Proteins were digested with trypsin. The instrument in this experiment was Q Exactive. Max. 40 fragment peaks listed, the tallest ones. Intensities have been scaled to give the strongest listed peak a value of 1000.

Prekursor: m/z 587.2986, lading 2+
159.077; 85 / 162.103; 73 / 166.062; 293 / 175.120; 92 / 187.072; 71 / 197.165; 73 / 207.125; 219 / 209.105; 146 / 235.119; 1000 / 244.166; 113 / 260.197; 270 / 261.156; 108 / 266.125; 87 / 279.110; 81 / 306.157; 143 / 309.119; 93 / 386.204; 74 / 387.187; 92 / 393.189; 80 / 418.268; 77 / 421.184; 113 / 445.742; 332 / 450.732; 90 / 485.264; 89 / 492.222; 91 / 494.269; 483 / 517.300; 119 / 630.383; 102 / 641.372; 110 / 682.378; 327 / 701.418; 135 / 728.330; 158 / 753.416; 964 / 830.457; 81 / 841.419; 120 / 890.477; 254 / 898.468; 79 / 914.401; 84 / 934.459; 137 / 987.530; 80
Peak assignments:
260.197  y2 +LK
418.268  y4 +SA
682.378  y6 +YT
753.416  y7 +A
890.477  y8 +H
445.742  y8 2+
987.530  y9 +P
494.269  y9 2+
187.072  b2 +AD
421.184  b4 +PH
492.222  b5 +A
914.401  b9
485.264  y9-H2O 2+
159.077  a2
393.189  a4
207.125  internal PH-CO
209.105  internal HA
235.119  internal PH
306.157  internal PHA
Suggested sequence: ADPHAYTSALK (near certain, 99%)
Modifications: none | Elemental formula: C52H80N14O17 | Error: +0.1 ppm | Matched intensity: 68% | Backbone bonds with an ion: 6 of 10 | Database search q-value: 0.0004 | Precursor neutral mass: 1172.583 Da | Order not shown by the fragments: A1-D2, Y6-T7, S8-A9, L10-K11